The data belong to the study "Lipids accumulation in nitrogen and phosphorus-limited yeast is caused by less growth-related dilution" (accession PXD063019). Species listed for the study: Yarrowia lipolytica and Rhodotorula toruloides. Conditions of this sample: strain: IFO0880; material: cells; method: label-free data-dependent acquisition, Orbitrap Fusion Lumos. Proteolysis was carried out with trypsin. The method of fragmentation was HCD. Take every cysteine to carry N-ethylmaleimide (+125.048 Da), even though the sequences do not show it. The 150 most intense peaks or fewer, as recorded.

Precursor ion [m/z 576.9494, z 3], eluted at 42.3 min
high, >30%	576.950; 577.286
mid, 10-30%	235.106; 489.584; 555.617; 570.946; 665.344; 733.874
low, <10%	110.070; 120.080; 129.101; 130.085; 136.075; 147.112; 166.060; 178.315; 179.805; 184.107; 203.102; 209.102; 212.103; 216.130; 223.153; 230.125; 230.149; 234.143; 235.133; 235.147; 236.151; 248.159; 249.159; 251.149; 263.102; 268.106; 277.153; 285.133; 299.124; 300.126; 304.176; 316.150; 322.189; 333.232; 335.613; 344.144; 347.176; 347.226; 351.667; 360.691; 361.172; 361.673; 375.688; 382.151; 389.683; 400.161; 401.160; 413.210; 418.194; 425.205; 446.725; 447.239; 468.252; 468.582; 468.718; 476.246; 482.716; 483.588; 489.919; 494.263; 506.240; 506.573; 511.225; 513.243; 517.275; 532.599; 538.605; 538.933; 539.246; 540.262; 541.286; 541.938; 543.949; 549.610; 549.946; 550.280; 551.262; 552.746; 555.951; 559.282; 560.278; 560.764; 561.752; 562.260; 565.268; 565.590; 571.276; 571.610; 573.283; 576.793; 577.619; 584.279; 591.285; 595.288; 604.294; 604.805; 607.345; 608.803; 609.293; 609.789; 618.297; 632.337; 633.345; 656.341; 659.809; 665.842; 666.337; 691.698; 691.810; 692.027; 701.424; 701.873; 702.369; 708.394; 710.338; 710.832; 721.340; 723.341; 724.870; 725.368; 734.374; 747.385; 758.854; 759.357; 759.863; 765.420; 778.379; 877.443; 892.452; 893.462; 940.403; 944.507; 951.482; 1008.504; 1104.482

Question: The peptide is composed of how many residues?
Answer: 16 amino acid residues.

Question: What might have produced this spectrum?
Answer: DFHLAHGGEGTIM(+15.99)VTK
P(correct): 0.99

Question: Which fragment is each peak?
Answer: 110.070 -> immonium H, 120.080 -> immonium F, 129.101 -> y1-18, 130.085 -> y1-17, 147.112 -> y1, 209.102 -> internal AH, 223.153 -> internal HL-28, 230.149 -> y2-18, 235.106 -> a2, 248.159 -> y2, 251.149 -> internal HL, 263.102 -> b2, 285.133 -> internal FH, 304.176 -> y5(2+), 322.189 -> internal HLA, 347.226 -> y3, 361.172 -> b6(2+), 361.673 -> b6(2+) isotope, 382.151 -> b3-18, 389.683 -> b7(2+), 400.161 -> b3, 418.194 -> b8(2+), 476.246 -> y9(2+), 482.716 -> b9(2+), 489.584 -> y14(3+), 489.919 -> y14(3+) isotope, 494.263 -> y4, 511.225 -> b10(2+), 513.243 -> b4, 538.605 -> y15(3+), 541.286 -> y11-64(2+), 552.746 -> b11-18(2+), 555.617 -> prec-64(3+), 555.951 -> prec-64(3+) isotope, 561.752 -> b11(2+), 570.946 -> prec-18(3+), 571.276 -> prec-18(3+) isotope, 571.610 -> prec-18(3+) 2nd isotope, 573.283 -> y11(2+), 576.950 -> prec(3+), 577.286 -> prec(3+) isotope, 577.619 -> prec(3+) 2nd isotope, 584.279 -> b5, 607.345 -> y5, 608.803 -> y12(2+), 609.293 -> b12-18(2+), 609.789 -> b12-18(2+) isotope, 618.297 -> b12(2+), 633.345 -> y13-64(2+), 656.341 -> y13-18(2+), 665.344 -> y13(2+), 665.842 -> y13(2+) isotope, 691.810 -> b13(2+), 701.873 -> y14-64(2+), 702.369 -> y14-64(2+) isotope, 708.394 -> y6, 721.340 -> b6, 724.870 -> y14-18(2+), 725.368 -> y14-18(2+) isotope, 733.874 -> y14(2+), 734.374 -> y14(2+) isotope, 765.420 -> y7, 877.443 -> y8-17, 944.507 -> y10-64, 951.482 -> y9, 1008.504 -> y10, 1104.482 -> b11-18